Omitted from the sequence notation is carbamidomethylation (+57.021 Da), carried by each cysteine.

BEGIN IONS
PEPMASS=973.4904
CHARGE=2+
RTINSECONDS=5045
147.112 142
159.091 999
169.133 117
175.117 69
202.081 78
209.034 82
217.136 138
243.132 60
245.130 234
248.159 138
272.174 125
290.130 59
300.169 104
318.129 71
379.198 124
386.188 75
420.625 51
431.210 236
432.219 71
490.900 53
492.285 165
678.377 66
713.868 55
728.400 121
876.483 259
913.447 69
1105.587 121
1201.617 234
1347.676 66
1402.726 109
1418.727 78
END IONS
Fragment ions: y(1) +K = 147.112, y(2) +T = 248.159, y(3) +M = 379.198, y(4) +I = 492.285, y(6) +SV = 678.377, y(8) +PT = 876.483, y(11) +PNN = 1201.617, b(2) +LM = 245.130, b(3) +W = 431.210, a(2) = 217.136, int NS = 202.081, int WL-CO = 272.174, int WL = 300.169, W immonium = 159.091
Likeliest peptide: LMWLNSPNNPTSVIMTK
Match probability: 0.99
Alternatives: none found
Mods: none | Formula: C86H140N22O25S2 | Share of listed intensity explained: 70% | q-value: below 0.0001 | Neutral mass: 1944.966 Da | Order not fixed by the main ion series: L1-M2, L4-S6, P7-N9, P10-T11, S12-V13

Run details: Derived from Nitrospira moscoviensis. The sample: run type: fraction series; strain: M-1; genome: NZ_CP011801.1; material: cells; medium: NOB mineral salts medium with nitrite; setting: membrane bioreactor, steady state; extract: soluble protein fraction, high pH reversed-phase fractionated; fraction: high pH fraction 8. The protease here was trypsin. Instrument used: Q Exactive.